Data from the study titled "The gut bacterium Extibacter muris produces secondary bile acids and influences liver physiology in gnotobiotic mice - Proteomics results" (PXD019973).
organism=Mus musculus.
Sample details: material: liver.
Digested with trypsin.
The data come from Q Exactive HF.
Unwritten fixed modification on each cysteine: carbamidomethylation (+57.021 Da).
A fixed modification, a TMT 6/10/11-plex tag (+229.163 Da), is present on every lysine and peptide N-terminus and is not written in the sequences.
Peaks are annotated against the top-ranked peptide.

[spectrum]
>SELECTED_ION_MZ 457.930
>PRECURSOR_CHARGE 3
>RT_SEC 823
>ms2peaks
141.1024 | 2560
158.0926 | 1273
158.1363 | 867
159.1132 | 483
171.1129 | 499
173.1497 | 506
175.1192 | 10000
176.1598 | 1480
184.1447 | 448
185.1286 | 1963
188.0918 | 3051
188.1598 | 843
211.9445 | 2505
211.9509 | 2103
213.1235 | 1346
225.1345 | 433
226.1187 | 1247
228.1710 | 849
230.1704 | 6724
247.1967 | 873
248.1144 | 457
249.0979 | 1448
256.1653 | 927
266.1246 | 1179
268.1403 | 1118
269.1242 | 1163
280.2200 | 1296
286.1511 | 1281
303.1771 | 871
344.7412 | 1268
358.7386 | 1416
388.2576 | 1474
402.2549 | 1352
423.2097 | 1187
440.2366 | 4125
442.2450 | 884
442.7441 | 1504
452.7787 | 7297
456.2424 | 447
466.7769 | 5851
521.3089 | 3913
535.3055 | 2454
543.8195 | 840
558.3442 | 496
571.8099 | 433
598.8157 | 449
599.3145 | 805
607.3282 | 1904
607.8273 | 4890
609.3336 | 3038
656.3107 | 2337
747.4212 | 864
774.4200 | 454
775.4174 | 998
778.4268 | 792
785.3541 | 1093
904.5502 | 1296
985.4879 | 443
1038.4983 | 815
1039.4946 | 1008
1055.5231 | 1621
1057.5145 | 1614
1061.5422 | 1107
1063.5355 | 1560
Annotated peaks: 175.1192 -> y1 +R, 303.1771 -> y2 +Q, 440.2366 -> y3 +H, 656.3107 -> y5 +SE, 785.3541 -> y6 +E, 358.7386 -> b2(2+) +KE, 402.2549 -> b3(2+) +S, 466.7769 -> b4(2+) +E, 535.3055 -> b5(2+) +H, 158.0926 -> y1-NH3, 286.1511 -> y2-NH3, 423.2097 -> y3-NH3, 230.1704 -> tag ion
Candidate: KESEHQR [99%]
Modifications: only the fixed ones; Elemental formula: C52[13C]8H100N16[15N]2O18; Calculated monoisotopic mass: 1370.7672 Da; Cleavages seen: 6 of 6; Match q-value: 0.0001; From protein: MICOS complex subunit Mic19 (Chchd3, Q9CRB9); Organism: Mus musculus; Neutral mass: 1370.768 Da